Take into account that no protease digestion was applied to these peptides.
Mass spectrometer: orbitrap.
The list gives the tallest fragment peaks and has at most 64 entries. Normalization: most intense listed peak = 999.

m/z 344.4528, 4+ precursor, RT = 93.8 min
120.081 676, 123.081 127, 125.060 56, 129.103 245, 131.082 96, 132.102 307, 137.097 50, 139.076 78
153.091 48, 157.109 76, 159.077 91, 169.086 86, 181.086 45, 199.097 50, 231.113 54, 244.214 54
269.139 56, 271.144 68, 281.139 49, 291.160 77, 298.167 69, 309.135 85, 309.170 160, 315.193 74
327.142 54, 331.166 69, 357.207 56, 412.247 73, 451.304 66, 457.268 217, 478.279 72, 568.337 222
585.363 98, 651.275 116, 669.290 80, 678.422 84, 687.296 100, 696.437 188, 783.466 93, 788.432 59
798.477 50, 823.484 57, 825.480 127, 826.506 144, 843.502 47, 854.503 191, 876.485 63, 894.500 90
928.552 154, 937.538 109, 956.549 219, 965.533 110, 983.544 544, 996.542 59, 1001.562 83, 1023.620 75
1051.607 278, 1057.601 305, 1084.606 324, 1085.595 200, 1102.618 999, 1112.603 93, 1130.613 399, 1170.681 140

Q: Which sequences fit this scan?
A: RWPKKSAEFLL
How sure: almost certain

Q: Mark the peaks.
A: {"1102.618": "a9", "120.081": "F immonium", "983.544": "b8", "1130.613": "b9", "132.102": "y1", "568.337": "b4", "854.503": "b7", "696.437": "b5", "826.506": "a7", "965.533": "b8-H2O", "1112.603": "b9-H2O", "783.466": "b6", "678.422": "b5-H2O", "315.193": "a2", "412.247": "a3"}